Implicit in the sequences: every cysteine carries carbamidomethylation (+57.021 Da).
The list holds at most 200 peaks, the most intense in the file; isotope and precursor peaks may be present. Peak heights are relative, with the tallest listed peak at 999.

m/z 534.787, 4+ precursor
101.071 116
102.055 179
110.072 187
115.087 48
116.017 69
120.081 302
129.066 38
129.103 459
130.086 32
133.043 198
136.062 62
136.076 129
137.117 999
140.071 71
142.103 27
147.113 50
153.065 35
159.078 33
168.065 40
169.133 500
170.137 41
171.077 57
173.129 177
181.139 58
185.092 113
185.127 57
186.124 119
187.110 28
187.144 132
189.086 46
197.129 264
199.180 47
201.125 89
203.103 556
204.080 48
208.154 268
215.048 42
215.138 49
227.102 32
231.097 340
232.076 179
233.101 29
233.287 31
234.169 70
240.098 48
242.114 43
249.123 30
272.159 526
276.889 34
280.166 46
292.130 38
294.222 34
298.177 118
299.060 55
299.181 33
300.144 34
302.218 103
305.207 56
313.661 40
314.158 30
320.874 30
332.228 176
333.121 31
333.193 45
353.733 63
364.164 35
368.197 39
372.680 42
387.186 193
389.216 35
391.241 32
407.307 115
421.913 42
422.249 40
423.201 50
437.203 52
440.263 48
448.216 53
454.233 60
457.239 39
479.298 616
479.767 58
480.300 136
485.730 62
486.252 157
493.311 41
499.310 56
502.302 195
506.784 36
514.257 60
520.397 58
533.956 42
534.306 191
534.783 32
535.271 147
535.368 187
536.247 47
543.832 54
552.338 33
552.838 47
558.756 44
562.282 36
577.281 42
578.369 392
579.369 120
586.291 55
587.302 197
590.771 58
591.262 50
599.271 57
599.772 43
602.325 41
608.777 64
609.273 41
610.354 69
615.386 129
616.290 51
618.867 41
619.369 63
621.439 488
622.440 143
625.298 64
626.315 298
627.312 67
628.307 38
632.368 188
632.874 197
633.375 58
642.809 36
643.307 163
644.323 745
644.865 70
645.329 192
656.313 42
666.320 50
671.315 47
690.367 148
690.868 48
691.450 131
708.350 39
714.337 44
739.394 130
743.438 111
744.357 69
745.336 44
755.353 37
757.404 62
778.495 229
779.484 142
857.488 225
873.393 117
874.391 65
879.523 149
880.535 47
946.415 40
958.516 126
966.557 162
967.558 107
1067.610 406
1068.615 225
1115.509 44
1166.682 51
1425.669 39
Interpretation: TEEKQQEPVTSTSLVFGKK
Estimated confidence: 99%
Chemical formula: C93H154N24O33
Theoretical neutral mass: 2135.1110 Da
Explained intensity: 36%
Cleavages seen: 14 of 18
Protein's organism: Homo sapiens
Precursor neutral mass: 2135.119 Da
Explained peaks: 147.113 = y1 | 332.228 = y3 | 479.298 = y4 | 578.369 = y5 | 691.450 = y6 | 778.495 = y7 | 879.523 = y8 | 440.263 = y8^2+ | 966.557 = y9 | 1067.610 = y10 | 1166.682 = y11 | 632.368 = y12^2+ | 421.913 = y12^3+ | 231.097 = b2 | 616.290 = b5 | 744.357 = b6 | 372.680 = b6^2+ | 873.393 = b7 | 437.203 = b7^2+ | 485.730 = b8^2+ | 129.103 = y1-H2O | 130.086 = y1-NH3 | 599.271 = b5-NH3 | 364.164 = b6-NH3^2+ | 577.281 = b10-NH3^2+ | 671.315 = b12-NH3^2+ | 714.337 = b13-H2O^2+ | 203.103 = a2 | 534.783 = prec^4+ | 280.166 = internal-PVT-H2O | 298.177 = internal-PVT | 333.193 = internal-FGK | 387.186 = internal-EEK | 486.252 = internal-PVTST | 101.071 = imm(Q) | 102.055 = imm(E) | 120.081 = imm(F) | 299.181 = internal-PVT M+1 | 422.249 = y12^3+ M+1 | 480.300 = y4 M+1 | 579.369 = y5 M+1 | 632.874 = y12^2+ M+1 | 633.375 = y12^2+ M+2 | 874.391 = b7 M+1 | 967.558 = y9 M+1 | 1068.615 = y10 M+1

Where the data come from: The sample was prepared from Homo sapiens. The sample: extract: whole proteome; method: triplex SILAC (light/medium/heavy), basic reversed-phase fractionation, Q Exactive; silac mix: light DMSO, medium lenalidomide 1 uM, heavy lenalidomide 10 uM; fraction: 03. Enzymatic digestion was performed using trypsin. The fragmentation method was HCD.